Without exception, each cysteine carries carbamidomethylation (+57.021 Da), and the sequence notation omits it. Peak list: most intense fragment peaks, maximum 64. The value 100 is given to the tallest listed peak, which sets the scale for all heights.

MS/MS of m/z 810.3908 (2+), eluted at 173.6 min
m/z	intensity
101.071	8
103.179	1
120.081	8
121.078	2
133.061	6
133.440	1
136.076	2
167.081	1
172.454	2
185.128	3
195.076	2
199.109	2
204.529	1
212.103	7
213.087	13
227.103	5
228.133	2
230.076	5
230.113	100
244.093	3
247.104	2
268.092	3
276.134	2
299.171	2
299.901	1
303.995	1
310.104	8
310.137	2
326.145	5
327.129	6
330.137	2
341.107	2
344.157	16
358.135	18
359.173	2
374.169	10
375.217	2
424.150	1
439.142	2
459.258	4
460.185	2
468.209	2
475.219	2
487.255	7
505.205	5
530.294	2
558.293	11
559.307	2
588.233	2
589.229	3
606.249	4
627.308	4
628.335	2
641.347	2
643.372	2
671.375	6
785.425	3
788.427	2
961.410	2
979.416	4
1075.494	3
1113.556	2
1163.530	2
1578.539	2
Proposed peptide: NDQFTPEFIAINPN
P(correct): 0.99
Modified residues: none
Chemical formula: C73H106N18O24
Calculated monoisotopic mass: 1618.7627 Da
Error: +2.7 ppm
Backbone bonds with an ion: 10 of 13
Observed mass: 1618.767 Da
Termini: one end was not made by the enzyme
Fragment matches: immonium Q = 101.071, immonium F = 120.081, y1 = 133.061, int. IA = 185.128, int. TP = 199.109, y2-H2O = 212.103, y2-NH3 = 213.087, int. PE = 227.103, int. IN = 228.133, b2 = 230.076, y2 = 230.113, int. DQ = 244.093, int. QF = 276.134, int. AIN = 299.171, y3-H2O = 326.145, y3-NH3 = 327.129, a3 = 330.137, b3-NH3 = 341.107, y3 = 344.157, b3 = 358.135, int. PEF = 374.169, int. FTPE = 475.219, int. PEFI = 487.255, b4 = 505.205, int. PEFIA = 558.293, b5-H2O = 588.233, b5-NH3 = 589.229, b5 = 606.249, int. PEFIAI = 671.375, y7 = 788.427, b8-H2O = 961.410, b8 = 979.416, b10 = 1163.530

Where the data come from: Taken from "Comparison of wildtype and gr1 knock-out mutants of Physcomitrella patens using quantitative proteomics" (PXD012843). Derived from Physcomitrium patens. The sample: material: protonema; treatment: high light; time: 1 h; mixed genotypes: wild type background (plastid roGFP2 sensor line) and gr1 knockout. The digest was prepared with trypsin. Precursors were fragmented using HCD; instrument: Q Exactive.